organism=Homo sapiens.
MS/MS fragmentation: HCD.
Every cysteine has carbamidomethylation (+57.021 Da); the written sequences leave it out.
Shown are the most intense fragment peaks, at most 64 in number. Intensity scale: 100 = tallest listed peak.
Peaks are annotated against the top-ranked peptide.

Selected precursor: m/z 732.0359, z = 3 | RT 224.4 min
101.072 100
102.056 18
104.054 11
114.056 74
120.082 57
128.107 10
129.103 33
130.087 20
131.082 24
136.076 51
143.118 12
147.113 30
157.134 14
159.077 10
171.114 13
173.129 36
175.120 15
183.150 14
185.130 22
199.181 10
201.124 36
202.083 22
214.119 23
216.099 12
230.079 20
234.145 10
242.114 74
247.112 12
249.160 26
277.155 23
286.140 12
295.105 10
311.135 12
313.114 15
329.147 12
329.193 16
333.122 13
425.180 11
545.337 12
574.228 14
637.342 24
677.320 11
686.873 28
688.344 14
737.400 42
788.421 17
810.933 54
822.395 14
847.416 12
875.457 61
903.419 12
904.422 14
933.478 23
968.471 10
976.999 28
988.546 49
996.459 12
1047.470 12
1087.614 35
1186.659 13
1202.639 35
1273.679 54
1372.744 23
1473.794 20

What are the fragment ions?
147.113 -> y(1) +K; 545.337 -> y(4) +ELR; 788.421 -> y(6) +QD; 875.457 -> y(7) +S; 988.546 -> y(8) +L; 1087.614 -> y(9) +V; 1202.639 -> y(10) +D; 1273.679 -> y(11) +A; 637.342 -> y(11)++; 1372.744 -> y(12) +V; 686.873 -> y(12)++; 1473.794 -> y(13) +T; 737.400 -> y(13)++; 810.933 -> y(14)++ +F; 933.478 -> y(16)++ +NM; 976.999 -> y(17)++ +S; 114.056 -> b(1) +(+42.01)-A; 242.114 -> b(2) +Q; 329.147 -> b(3) +S; 574.228 -> b(5) +NM; 129.103 -> y(1)-H2O; 130.087 -> y(1)-NH3; 968.471 -> y(17)-NH3++; 311.135 -> b(3)-H2O; 425.180 -> b(4)-H2O; 214.119 -> a(2); 143.118 -> internal VA-CO; 171.114 -> internal VA; 173.129 -> internal TV-CO; 201.124 -> internal TV; 202.083 -> internal SN; 216.099 -> internal QS; 286.140 -> internal VAD; 333.122 -> internal SNM; 101.072 -> Imm-Q; 102.056 -> Imm-E; 104.054 -> Imm-M; 120.082 -> Imm-F

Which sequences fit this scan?
(+42.01)-AQSNMFTVADVLSQDELRK (0.99)

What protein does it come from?
Centriole and centriolar satellite protein OFD1 (OFD1, O75665), residues 3 to 21.

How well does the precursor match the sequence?
Using the theoretical m/z of 732.0318, one obtains an error of +5.6 ppm.

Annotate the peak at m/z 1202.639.
That's y(10) at m/z 1202.639, in other words the last 10 residues (DVLSQDELRK), charge 1+.

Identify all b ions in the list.
b1, b2, b3 and b5.